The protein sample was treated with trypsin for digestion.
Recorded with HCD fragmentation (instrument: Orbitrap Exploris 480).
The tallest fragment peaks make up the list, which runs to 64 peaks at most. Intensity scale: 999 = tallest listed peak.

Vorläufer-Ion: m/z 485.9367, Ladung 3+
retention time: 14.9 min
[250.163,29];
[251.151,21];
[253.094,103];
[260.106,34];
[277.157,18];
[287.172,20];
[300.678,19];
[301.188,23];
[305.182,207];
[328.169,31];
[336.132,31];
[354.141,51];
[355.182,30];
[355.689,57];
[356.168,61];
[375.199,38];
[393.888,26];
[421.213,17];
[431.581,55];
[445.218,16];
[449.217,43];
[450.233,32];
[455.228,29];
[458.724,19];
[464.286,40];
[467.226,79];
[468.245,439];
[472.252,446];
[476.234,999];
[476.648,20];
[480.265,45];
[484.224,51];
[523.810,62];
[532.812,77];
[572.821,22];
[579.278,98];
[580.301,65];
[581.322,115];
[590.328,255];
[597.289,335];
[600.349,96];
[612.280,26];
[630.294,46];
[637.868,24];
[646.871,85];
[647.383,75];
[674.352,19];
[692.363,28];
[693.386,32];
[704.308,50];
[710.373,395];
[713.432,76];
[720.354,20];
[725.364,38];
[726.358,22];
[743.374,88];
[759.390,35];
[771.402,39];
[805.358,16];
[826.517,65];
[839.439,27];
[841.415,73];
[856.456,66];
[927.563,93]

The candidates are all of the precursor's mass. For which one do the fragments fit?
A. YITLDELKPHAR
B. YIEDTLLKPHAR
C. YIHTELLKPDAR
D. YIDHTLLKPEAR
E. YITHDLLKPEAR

D
Ion matches (b and y): 4 for A, 4 for B, 3 for C, 15 for D and 12 for E.

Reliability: 99%
Peaks accounted for: 375.199 = y(3); 472.252 = y(4); 600.349 = y(5); 300.678 = y(5)++; 713.432 = y(6); 826.517 = y(7); 927.563 = y(8); 464.286 = y(8)++; 532.812 = y(9)++; 590.328 = y(10)++; 393.888 = y(10)+++; 646.871 = y(11)++; 431.581 = y(11)+++; 277.157 = b(2); 630.294 = b(5); 743.374 = b(6); 856.456 = b(7); 455.228 = y(4)-NH3; 523.810 = y(9)-H2O++; 581.322 = y(10)-H2O++; 637.868 = y(11)-H2O++; 612.280 = b(5)-H2O; 725.364 = b(6)-H2O; 480.265 = precursor-NH3+++; 336.132 = internal DHT-H2O; 354.141 = internal DHT; 467.226 = internal IDHT